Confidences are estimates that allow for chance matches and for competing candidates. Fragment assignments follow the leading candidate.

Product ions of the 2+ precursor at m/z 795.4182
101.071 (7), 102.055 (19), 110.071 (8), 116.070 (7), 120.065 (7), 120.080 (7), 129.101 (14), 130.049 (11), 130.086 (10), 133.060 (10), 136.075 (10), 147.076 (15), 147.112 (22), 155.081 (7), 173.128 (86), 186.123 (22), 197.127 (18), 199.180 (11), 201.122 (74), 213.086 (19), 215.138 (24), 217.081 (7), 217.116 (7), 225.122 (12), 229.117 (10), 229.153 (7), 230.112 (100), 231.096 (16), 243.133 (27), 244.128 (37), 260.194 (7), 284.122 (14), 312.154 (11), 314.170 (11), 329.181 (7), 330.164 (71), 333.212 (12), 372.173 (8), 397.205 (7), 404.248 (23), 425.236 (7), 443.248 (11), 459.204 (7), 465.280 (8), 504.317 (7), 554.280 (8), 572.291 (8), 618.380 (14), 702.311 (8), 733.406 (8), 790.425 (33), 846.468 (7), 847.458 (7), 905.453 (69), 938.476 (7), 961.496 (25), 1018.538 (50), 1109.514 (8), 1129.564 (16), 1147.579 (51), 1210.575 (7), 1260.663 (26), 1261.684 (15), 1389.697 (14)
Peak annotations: 147.112: y1; 333.212: y3; 404.248: y4; 618.380: y6; 733.406: y7; 790.425: y8; 905.453: y9; 1018.538: y10; 1147.579: y11; 1260.663: y12; 1389.697: y13; 201.122: b2; 330.164: b3; 443.248: b4; 572.291: b5; 129.101: y1-H2O; 130.086: y1-NH3; 229.153: y2-NH3; 1129.564: y11-H2O; 312.154: b3-H2O; 425.236: b4-H2O; 554.280: b5-H2O; 173.128: a2; 197.127: int TI-H2O; 215.138: int TI; 217.081: int DT; 225.122: int IE-H2O; 229.117: int LD; 243.133: int IE; 372.173: int EIE; 102.055: immonium E
Sequence: SIEIELDGDTIASVK
Conf.: secure
Modifications: none
Share of listed intensity explained: 63%
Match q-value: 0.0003
Protein: ribonucleoside-diphosphate reductase (GXM18_12365, A0ABX6J801)
Residues: 13-27
Taxon: Blautia producta
Precursor neutral mass: 1588.822 Da
Residues whose order the peaks leave open: S1-I2, T10-I11, S13-V14

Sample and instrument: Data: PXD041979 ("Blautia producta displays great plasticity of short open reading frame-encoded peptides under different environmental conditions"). Organism of origin: Blautia producta ATCC 27340 = DSM 2950. The sample: strain: DSM 2950; genome: CP039126; material: cells; time: exponential phase; medium: YCFA; extract: low-molecular-weight fraction, basic depletion (ACN/TEAB). The digestion used trypsin. The fragmentation method was HCD.